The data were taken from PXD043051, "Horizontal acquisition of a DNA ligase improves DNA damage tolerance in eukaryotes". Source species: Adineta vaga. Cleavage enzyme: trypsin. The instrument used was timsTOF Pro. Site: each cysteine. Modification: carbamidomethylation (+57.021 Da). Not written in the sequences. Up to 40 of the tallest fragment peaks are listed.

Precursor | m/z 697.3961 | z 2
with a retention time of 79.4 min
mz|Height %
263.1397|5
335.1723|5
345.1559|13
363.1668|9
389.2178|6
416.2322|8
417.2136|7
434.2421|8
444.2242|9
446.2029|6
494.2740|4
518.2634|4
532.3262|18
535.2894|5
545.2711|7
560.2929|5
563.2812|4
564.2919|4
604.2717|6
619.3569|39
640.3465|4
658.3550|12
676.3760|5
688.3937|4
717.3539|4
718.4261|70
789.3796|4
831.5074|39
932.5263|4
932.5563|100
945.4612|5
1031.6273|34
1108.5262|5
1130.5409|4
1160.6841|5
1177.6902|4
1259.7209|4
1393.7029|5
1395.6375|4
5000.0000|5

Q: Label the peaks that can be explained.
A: {"335.1723": "a4", "345.1559": "b4-H2O", "363.1668": "b4", "444.2242": "b5-H2O", "532.3262": "y4", "535.2894": "a6", "545.2711": "b6-H2O", "563.2812": "b6", "619.3569": "y5", "658.3550": "b7-H2O", "688.3937": "parent-H2O++", "718.4261": "y6", "831.5074": "y7", "932.5563": "y8", "1031.6273": "y9", "1160.6841": "y10-H2O"}

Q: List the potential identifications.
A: GGTFVTIVSPIFR
Match confidence: high

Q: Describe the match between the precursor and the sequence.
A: The error is +0.8 ppm relative to the theoretical m/z of 697.3955.